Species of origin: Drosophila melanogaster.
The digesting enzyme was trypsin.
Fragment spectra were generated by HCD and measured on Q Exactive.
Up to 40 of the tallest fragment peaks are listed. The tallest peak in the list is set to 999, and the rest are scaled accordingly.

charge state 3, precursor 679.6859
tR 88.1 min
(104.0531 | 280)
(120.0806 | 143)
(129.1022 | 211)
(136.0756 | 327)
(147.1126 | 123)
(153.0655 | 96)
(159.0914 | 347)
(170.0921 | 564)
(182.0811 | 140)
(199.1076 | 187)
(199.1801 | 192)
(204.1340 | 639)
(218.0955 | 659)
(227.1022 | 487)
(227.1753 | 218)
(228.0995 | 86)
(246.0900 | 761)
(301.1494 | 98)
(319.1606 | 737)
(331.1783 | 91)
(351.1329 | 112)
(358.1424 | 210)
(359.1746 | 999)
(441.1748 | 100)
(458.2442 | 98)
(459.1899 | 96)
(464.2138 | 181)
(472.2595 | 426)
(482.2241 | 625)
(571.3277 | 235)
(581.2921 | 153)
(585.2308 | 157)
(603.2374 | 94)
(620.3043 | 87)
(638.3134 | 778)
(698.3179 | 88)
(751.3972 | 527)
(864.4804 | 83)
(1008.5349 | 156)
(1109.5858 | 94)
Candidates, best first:
* NMIIVPEMTGSIIGVYN(deam)GK (confidence 0.99)
Modified residues: deamidation on N17
Elemental formula: C90H149N21O28S2
Matched intensity: 82%
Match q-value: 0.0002
Observed mass: 2036.036 Da
Stretches of unproven order: N1-M2, P6-M8, G10-S11
Peak labels: 104.05 imm(M), 129.10 y1-18, 136.08 imm(Y), 147.11 y1, 199.11 internal PE-28, 199.18 internal II-28, 204.13 y2, 218.10 a2, 227.10 internal PE, 227.18 internal II, 246.09 b2, 301.15 y3-18, 319.16 y3, 331.18 a3, 358.14 internal PEM, 359.17 b3, 459.19 internal PEMT, 464.21 y4-18, 472.26 b4, 482.22 y4, 571.33 b5, 581.29 y5, 638.31 y6, 751.40 y7, 864.48 y8, 1008.53 y10, 1109.59 y11